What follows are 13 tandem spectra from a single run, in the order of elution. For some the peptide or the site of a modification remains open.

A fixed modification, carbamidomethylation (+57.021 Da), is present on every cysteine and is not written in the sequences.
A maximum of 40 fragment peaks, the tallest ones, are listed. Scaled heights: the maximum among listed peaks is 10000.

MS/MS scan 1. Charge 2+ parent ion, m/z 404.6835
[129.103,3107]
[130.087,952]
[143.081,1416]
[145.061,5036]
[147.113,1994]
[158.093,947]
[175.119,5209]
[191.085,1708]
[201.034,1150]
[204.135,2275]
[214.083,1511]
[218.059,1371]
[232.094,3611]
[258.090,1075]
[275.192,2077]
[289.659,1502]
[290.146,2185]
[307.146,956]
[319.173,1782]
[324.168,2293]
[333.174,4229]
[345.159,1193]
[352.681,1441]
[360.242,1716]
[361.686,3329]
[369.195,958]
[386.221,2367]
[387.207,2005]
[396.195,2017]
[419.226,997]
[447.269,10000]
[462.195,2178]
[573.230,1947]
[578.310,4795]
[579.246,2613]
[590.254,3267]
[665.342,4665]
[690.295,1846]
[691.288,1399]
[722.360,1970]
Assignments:
y1-18: 129.103
y6: 579.246
y2: 204.135
y1: 147.113
y7-17: 690.295
y7-18^2: 345.159
y5: 419.226
y1-17: 130.087
Sequences that fit: {"TQCAGSGK": 0.75}
Observed mass: 807.352 Da

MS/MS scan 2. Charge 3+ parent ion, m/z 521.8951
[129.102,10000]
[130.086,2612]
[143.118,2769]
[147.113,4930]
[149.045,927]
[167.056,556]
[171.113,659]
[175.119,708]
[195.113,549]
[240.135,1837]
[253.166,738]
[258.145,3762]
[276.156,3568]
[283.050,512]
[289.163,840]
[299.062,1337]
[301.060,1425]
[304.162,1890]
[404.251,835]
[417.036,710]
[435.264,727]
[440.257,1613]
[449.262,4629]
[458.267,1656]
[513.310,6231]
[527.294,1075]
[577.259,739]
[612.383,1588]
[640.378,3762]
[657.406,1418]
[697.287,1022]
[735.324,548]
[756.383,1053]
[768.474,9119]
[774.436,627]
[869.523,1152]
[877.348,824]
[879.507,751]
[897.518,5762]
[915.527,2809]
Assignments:
a2: 143.118
y2: 304.162
y13^2: 697.287
y8-18: 877.348
y5: 577.259
y1: 175.119
b2: 171.113
y7: 735.324
Sequences that fit: {"AVGDES[-18.0106]KCSASADER": 0.15, "AVGD[-18.0106]ESKCSASADER": 0.10, "AVGDE[-18.0106]SKCSASADER": 0.05, "AVGDESKCS[-18.0106]ASADER": 0.05}
The peaks do not settle the modification site.
Observed mass: 1562.663 Da

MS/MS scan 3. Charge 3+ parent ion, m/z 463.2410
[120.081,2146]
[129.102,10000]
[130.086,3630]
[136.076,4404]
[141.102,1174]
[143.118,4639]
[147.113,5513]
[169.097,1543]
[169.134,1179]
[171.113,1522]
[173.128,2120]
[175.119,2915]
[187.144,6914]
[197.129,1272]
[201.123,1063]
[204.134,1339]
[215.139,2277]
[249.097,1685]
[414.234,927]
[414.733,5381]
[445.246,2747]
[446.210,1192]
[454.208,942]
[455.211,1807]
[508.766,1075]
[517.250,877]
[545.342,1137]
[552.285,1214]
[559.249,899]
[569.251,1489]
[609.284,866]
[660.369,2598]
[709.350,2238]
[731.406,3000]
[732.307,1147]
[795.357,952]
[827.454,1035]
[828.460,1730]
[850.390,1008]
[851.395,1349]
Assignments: none made
Sequences that fit: none found
Observed mass: 1386.701 Da

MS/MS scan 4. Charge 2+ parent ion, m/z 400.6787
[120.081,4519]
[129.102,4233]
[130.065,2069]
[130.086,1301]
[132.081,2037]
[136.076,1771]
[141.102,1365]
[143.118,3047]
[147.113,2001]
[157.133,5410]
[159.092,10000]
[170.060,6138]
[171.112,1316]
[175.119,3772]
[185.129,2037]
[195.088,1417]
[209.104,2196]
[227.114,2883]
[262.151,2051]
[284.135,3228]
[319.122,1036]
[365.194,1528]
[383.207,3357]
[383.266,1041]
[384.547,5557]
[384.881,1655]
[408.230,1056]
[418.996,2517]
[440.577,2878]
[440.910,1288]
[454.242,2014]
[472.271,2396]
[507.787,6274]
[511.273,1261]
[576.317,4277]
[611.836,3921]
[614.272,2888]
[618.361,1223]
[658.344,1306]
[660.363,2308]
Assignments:
imm W: 159.092
y4: 383.207
y3: 284.135
y6: 614.272
y2: 227.114
y2-18: 209.104
y5: 454.242
y4-18: 365.194
a2: 319.122
Sequences that fit: {"WCAVGHA": 0.99}
Observed mass: 799.343 Da

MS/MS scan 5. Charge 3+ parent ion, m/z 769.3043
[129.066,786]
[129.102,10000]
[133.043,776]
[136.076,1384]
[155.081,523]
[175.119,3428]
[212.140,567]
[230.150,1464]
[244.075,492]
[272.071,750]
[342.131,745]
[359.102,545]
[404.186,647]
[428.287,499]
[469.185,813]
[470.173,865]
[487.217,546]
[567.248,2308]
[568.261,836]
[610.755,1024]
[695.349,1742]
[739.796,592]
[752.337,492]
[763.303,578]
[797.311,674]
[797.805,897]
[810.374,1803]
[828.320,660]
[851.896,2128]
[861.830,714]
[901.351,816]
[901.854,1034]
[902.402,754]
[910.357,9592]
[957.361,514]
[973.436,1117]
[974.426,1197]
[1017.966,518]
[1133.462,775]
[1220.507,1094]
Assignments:
y14^2: 910.357
y1: 175.119
y4: 567.248
y6: 810.374
y5: 695.349
int TK: 230.150
imm Y: 136.076
y7: 973.436
y9: 1220.507
y14-18^2+i: 901.854
y9^2: 610.755
b4-17: 470.173
y14-18^2: 901.351
b4-18: 469.185
a1: 133.043
y8: 1133.462
int PED: 342.131
y13^2: 861.830
y12^2: 797.311
b7: 828.320
y3: 404.186
y11^2: 739.796
parent-18^3: 763.303
int TK-18: 212.140
y7^2: 487.217
b3: 359.102
b8: 957.361
Sequences that fit: {"CN[-17.0265]TKPEDEESCYDKYNDR": 0.70}
Observed mass: 2304.891 Da

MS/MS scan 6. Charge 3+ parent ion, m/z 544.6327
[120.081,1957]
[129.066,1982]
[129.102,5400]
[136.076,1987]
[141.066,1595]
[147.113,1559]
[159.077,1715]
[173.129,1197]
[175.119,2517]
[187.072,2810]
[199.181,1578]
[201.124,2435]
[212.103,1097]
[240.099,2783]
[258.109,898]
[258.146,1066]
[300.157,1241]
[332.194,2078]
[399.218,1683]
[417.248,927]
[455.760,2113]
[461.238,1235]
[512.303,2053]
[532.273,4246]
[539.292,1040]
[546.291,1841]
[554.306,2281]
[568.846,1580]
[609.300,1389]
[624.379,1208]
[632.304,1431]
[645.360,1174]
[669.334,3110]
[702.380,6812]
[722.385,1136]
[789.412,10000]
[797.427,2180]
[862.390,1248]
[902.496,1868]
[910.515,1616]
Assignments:
y5: 669.334
b2-17: 240.099
y1: 175.119
y4: 554.306
y6: 797.427
y7^2: 455.760
y8^2: 512.303
y6^2: 399.218
y7: 910.515
y9^2: 568.846
b5: 609.300
b6: 722.385
y3: 417.248
Sequences that fit: {"QQE[-18.0106]QLLLKDHLER": 0.85}
From protein: C3/C5 convertase (LOC127363596, A0A8C4EH92)
Protein positions: 622-634
Observed mass: 1630.876 Da

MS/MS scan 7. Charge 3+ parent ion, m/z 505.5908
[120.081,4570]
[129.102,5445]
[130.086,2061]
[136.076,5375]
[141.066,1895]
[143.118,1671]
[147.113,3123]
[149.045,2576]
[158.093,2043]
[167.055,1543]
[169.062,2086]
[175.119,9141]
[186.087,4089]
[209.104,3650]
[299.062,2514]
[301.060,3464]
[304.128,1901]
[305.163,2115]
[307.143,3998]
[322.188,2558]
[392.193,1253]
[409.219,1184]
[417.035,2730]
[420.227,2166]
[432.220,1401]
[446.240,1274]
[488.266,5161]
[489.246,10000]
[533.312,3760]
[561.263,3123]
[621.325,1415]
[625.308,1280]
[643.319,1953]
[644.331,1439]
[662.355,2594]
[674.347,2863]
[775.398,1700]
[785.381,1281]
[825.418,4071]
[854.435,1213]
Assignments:
y1: 175.119
imm F: 120.081
b2: 209.104
y4: 561.263
y5: 674.347
b3: 322.188
y1-17: 158.093
b6: 643.319
y6: 775.398
y3: 432.220
b6-18: 625.308
y7-18: 854.435
b4: 409.219
Sequences that fit: {"AHISFSPTLEQQ[+0.9840]R": 0.50, "AHISFSPTLEQ[+0.9840]QR": 0.45}
The peaks do not settle the modification site.
Observed mass: 1513.751 Da

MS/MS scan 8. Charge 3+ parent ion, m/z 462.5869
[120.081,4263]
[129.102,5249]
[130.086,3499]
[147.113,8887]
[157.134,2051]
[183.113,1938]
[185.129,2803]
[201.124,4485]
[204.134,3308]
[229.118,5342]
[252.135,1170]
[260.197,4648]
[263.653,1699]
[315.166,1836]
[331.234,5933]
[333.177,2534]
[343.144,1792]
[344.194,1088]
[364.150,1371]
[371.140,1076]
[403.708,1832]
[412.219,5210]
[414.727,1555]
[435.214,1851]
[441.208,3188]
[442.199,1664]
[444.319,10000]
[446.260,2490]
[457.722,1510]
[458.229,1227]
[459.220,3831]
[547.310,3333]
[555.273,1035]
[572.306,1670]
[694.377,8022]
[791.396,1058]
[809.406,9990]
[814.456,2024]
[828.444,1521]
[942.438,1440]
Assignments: none made
Sequences that fit: no peptide assigned
Observed mass: 1384.739 Da

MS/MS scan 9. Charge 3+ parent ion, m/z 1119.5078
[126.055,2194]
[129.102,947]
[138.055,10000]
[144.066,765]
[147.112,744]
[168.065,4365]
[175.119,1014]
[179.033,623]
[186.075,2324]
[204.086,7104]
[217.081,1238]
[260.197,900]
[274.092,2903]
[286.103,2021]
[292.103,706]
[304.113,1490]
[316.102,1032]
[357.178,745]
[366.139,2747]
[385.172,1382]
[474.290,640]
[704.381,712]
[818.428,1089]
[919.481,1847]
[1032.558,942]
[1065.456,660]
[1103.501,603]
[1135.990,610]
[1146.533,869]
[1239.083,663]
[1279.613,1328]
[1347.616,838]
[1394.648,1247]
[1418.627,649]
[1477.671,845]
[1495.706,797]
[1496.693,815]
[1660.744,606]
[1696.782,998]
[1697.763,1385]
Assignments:
b3-18: 286.103
y8: 919.481
b3: 304.113
b4-18: 385.172
y11: 1279.613
y12: 1394.648
b2: 217.081
y7: 818.428
y15: 1696.782
y1-18: 129.102
y9: 1032.558
y2: 260.197
y20^2: 1146.533
y26^2: 1477.671
y13: 1495.706
y1: 147.112
y6: 704.381
y22^2: 1239.083
b10: 1065.456
b13: 1418.627
y4: 474.290
b15: 1660.744
Sequences that fit: {"TDSVTCSEGKPQQQ[+0.9840]ISNTDCSLTNTEDVLK": 0.50, "TDSVTCSEGKPQQQISN[+0.9840]TDCSLTNTEDVLK": 0.35, "TDSVTCSEGKPQQ[+0.9840]QISNTDCSLTNTEDVLK": 0.05}
The peaks do not settle the modification site.
Observed mass: 3355.502 Da

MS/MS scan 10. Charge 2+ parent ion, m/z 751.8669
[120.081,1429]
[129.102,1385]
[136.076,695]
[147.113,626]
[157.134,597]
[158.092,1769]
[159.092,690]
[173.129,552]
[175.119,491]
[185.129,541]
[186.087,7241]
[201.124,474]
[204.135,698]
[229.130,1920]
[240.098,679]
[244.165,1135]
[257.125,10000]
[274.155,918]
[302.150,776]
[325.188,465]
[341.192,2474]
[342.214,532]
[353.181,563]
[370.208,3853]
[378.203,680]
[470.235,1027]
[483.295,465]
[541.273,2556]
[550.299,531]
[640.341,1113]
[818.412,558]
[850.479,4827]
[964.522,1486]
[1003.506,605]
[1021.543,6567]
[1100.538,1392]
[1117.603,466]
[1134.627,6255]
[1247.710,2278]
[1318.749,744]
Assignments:
imm F: 120.081
y9: 1100.538
y1-18: 129.102
a2: 274.155
b2: 302.150
imm W: 159.092
y1: 147.113
Sequences that fit: {"[+26.0157]-QFTPDVQEAWQK": 0.25}
Observed mass: 1501.719 Da

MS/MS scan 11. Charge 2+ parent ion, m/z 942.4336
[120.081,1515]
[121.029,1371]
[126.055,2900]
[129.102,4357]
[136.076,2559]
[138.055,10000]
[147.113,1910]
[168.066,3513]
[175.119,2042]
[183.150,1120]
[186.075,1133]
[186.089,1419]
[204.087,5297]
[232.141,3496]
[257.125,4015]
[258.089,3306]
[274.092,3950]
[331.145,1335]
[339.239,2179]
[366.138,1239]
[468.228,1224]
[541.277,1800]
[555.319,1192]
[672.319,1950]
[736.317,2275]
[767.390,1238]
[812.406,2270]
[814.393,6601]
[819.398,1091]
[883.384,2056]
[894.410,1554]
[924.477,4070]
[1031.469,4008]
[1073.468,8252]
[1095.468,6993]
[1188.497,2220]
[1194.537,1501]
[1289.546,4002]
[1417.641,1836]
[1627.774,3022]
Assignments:
y9: 1095.468
y1-18: 129.102
b3: 257.125
y9-64: 1031.469
y6: 736.317
y7: 883.384
y6-64: 672.319
y1: 147.113
imm F: 120.081
y10: 1194.537
b2: 186.089
Sequences that fit: {"ANALTSMVPDFPESM[+15.9949]EK picked at isotope +1": 0.85}
From protein: Insulin-like growth factor binding protein, acid labile subunit (A0A8C4ISS9)
Protein positions: 518-534
Observed mass: 1882.853 Da (M+1 peak)

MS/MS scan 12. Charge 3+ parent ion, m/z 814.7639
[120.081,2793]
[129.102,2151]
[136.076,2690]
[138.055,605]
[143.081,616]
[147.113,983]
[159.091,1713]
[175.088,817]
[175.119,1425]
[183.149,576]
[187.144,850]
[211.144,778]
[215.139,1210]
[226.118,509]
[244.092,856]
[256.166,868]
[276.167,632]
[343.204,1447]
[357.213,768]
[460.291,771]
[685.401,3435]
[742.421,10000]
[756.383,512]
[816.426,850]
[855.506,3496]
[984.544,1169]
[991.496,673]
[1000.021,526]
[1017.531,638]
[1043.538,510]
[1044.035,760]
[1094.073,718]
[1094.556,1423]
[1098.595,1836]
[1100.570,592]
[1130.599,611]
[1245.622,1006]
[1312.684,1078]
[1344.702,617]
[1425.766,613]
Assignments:
y7: 742.421
y8: 855.506
y6: 685.401
y10: 1098.595
imm W: 159.091
y6^2: 343.204
y1: 175.119
int IT: 215.139
y9: 984.544
y12: 1312.684
b11: 1245.622
b3: 256.166
int NE: 244.092
int IT-28: 187.144
y4: 460.291
b4: 357.213
y18^2+i: 1044.035
y19^2: 1094.073
y17-17^2: 991.496
y2: 276.167
b12: 1344.702
b2: 143.081
y13: 1425.766
b10: 1130.599
y17^2: 1000.021
y18^2: 1043.538
int PQ: 226.118
Sequences that fit: {"AAITSWW[+15.9949]GKIDVNEIGPQALTR": 0.35, "AAITSW[+15.9949]WGKIDVNEIGPQALTR": 0.35}
The peaks do not settle the modification site.
Observed mass: 2441.270 Da

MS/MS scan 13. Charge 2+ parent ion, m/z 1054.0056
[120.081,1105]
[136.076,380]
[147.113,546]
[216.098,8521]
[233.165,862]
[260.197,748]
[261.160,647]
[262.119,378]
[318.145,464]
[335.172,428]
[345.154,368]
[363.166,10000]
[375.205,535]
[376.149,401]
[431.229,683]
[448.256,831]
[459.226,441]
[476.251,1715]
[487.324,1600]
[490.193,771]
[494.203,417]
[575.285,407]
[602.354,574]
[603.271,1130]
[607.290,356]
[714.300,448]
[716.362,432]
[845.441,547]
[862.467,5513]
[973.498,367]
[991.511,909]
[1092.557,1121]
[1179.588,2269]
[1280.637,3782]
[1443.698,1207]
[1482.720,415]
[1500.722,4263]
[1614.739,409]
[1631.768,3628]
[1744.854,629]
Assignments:
b3: 363.166
b2: 216.098
y7: 862.467
y13: 1500.722
y11: 1280.637
y14: 1631.768
y10: 1179.588
b4: 476.251
y4: 487.324
y12: 1443.698
y9: 1092.557
imm F: 120.081
y8: 991.511
int FI-28: 233.165
a4: 448.256
int PYDN: 490.193
y2: 260.197
int FI: 261.160
y15: 1744.854
y5: 602.354
y7-17: 845.441
y1: 147.113
int NFI: 375.205
b4-17: 459.226
int PYDNIL: 716.362
a3: 335.172
y13-18: 1482.720
y14-17: 1614.739
int PYD: 376.149
imm Y: 136.076
int NF: 262.119
b3-18: 345.154
y8-18: 973.498
b5: 607.290
Sequences that fit: {"TNFIMGYTSTEPYDNILK": 0.75}
Observed mass: 2105.997 Da

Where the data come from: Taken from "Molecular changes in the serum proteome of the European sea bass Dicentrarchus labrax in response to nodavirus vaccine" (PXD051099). The analysed material came from Dicentrarchus labrax. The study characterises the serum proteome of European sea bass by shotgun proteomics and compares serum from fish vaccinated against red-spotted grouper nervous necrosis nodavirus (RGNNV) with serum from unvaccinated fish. Serum proteins run briefly into SDS-PAGE, excised as a single band, trypsin digested; peptides separated by reverse-phase nanoLC (Vanquish Neo) and analysed label-free on an Orbitrap Exploris 480. Sample details: material: blood serum. Digestion: trypsin. The mass spectrometer used for acquisition was Orbitrap Exploris 480.